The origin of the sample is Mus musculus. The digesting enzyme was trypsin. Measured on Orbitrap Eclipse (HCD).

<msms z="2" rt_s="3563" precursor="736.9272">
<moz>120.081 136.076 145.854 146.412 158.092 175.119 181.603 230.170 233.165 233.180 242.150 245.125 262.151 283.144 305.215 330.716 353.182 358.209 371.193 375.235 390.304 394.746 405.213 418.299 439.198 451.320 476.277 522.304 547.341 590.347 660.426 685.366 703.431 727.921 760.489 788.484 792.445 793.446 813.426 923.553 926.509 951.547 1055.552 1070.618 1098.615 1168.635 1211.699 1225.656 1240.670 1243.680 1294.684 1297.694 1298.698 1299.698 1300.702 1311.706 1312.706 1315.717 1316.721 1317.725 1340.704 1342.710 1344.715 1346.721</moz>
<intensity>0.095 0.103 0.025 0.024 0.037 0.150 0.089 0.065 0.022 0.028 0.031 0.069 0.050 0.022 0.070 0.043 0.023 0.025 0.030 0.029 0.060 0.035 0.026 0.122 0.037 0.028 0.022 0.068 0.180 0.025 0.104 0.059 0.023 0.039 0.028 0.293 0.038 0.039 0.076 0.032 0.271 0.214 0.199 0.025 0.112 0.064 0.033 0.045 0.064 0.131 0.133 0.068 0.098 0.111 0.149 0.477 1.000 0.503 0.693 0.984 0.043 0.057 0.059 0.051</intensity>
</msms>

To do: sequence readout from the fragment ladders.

Precursor: m/z 736.9272; charge: 2+; neutral mass: 1471.840 Da.

y ions read from the C-terminal end; the starting point is water plus a proton (19.018):
y1 175.119: +156.101 = R
y2 262.151: +87.032 = S
y3 375.235: +113.084 = L/I
y4 522.304: +147.069 = F
y5 685.366: +163.062 = Y
y6 813.426: +128.060 = Q
y7 926.509: +113.083 = L/I
y8 1055.552: +129.043 = E
Last y -> MH+ (whole peptide): 417.30 = L/I with the terminal +304.21

The b series goes from the N-terminus, and its starting value is a proton (1.007):
b1 418.299: +417.292 = L/I with the terminal +304.21
b2 547.341: +129.042 = E
b3 660.426: +113.085 = L/I
b4 788.484: +128.058 = Q
b5 951.547: +163.063 = Y
b6 1098.615: +147.068 = F
b7 1211.699: +113.084 = L/I
From the last b ion to the whole peptide (MH+, less water): 243.14 = a gap that may be R + S (this step gives no order)

For the matched peptide, [TMTpro]-LELQYFISR, the calculated mass is 1471.836 Da. Caveat: nothing in these steps tells L from I.

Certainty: 0.99
What each peak is:
y1 +R: 175.119
y2 +S: 262.151
y3 +I: 375.235
y4 +F: 522.304
y5 +Y: 685.366
y6 +Q: 813.426
y7 +L: 926.509
y8 +E: 1055.552
b1 +[TMTpro]-L: 418.299
b2 +E: 547.341
b3 +L: 660.426
b4 +Q: 788.484
b5 +Y: 951.547
b6 +F: 1098.615
b7 +I: 1211.699
y1-NH3: 158.092
y2-NH3: 245.125
y3-NH3: 358.209
a1: 390.304
a4: 760.489
a5: 923.553
a6: 1070.618
precursor-H2O++: 727.921
int. ELQ-H2O: 353.182
int. ELQ: 371.193
int. LQY: 405.213
int. QYF: 439.198
immonium F: 120.081
immonium Y: 136.076
whole tag: 305.215